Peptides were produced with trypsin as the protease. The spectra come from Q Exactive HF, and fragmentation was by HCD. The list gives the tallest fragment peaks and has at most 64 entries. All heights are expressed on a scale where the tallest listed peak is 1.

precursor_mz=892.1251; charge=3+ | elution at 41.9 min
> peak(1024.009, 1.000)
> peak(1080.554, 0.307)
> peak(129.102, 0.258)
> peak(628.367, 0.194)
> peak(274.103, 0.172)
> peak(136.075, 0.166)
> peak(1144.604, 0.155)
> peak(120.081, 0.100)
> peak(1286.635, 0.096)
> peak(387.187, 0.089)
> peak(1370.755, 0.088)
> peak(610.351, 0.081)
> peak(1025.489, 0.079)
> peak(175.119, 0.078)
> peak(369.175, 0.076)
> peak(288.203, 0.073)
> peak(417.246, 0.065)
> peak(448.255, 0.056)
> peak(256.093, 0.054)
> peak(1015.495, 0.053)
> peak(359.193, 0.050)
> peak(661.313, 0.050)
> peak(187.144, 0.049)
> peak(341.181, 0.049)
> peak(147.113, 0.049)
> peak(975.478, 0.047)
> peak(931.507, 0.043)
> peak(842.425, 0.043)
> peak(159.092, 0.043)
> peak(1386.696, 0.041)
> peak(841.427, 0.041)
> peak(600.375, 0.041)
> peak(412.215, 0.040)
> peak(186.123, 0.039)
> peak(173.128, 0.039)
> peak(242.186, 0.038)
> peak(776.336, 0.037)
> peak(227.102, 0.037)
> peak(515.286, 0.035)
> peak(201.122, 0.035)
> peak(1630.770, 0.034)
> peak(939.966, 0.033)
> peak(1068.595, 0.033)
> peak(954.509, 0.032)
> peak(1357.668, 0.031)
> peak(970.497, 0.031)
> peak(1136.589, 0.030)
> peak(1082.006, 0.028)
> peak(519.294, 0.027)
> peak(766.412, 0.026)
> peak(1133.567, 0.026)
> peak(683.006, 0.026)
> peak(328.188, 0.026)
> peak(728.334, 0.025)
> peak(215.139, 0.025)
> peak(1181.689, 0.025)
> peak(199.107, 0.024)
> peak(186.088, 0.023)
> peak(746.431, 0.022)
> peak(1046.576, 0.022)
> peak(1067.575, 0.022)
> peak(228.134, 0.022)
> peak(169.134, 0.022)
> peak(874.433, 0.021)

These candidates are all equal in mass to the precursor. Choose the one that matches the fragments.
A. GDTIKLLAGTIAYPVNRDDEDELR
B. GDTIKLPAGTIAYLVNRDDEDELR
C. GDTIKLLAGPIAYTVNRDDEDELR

Select B (GDTIKLPAGTIAYLVNRDDEDELR). Matched b and y ions per candidate: 12 for A, 15 for B and 12 for C.

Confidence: 0.99
Peaks accounted for: [(136.075, "immonium Y"), (175.119, "y(1)"), (187.144, "internal TI-28"), (215.139, "internal TI"), (242.186, "internal IK"), (256.093, "b(3)-18"), (274.103, "b(3)"), (288.203, "y(2)"), (359.193, "a(4)"), (369.175, "b(4)-18"), (387.187, "b(4)"), (417.246, "y(3)"), (515.286, "b(5)"), (600.375, "a(6)"), (610.351, "b(6)-18"), (628.367, "b(6)"), (661.313, "y(5)"), (776.336, "y(6)"), (939.966, "y(16)^2"), (954.509, "b(10)"), (975.478, "y(17)^2"), (1015.495, "y(18)-17^2"), (1024.009, "y(18)^2"), (1080.554, "y(19)^2"), (1144.604, "y(20)^2")]